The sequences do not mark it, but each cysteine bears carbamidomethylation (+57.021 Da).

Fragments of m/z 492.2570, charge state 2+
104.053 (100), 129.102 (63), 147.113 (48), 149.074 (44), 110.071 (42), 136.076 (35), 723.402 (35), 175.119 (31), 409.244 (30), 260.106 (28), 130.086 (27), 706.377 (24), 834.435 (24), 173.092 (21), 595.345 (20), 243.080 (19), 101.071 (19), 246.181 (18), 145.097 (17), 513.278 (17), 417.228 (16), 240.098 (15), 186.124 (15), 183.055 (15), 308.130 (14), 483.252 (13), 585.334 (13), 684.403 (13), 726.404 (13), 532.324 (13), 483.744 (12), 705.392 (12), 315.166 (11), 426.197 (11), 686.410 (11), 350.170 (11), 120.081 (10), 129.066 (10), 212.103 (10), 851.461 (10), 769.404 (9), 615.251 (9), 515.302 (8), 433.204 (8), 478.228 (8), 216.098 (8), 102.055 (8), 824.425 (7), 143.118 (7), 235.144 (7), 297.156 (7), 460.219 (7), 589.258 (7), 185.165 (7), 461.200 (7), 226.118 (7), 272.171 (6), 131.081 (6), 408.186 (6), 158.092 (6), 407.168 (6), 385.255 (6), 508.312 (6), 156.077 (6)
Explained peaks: 175.119 = y1 +R, 272.171 = y2 +P, 385.255 = y3 +L, 532.324 = y4 +F, 726.404 = y6 +GH, 158.092 = y1-NH3, 515.302 = y4-NH3, 240.098 = b2-H2O, 101.071 = a1, 483.252 = p-H2O++, 483.744 = p-NH3++, 102.055 = Imm-E, 110.071 = Imm-H, 120.081 = Imm-F
Ranked matches:
1) QEGHFLPR [very likely]
Mods: none | Molecular formula: C44H66N14O12 | Precursor error: +1.0 ppm | Matched intensity: 19% | Cleavages seen: 5 of 7 | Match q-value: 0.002 | Protein: Partitioning defective 3 homolog B (PARD3B, Q8TEW8) | Taxon: Homo sapiens | Order not fixed by the main ion series: Q1-E2, G3-H4
Probably co-isolated: MQQSVYVK (2+, m/z 491.75): 147.113 = y1, 246.181 = y2, 260.106 = b2, 409.244 = y3, 508.312 = y4, 595.345 = y5, 723.402 = y6, 851.461 = y7

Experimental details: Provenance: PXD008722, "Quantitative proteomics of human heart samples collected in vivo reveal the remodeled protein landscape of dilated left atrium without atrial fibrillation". Taxonomy: Homo sapiens. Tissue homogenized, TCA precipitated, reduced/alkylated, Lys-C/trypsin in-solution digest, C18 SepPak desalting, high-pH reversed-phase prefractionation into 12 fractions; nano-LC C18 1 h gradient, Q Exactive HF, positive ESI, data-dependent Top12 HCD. Sample details: material: right atrium biopsy; clinical group: mitral valve regurgitation; fraction: 2. Proteins were cut into peptides with trypsin. The method of fragmentation was HCD.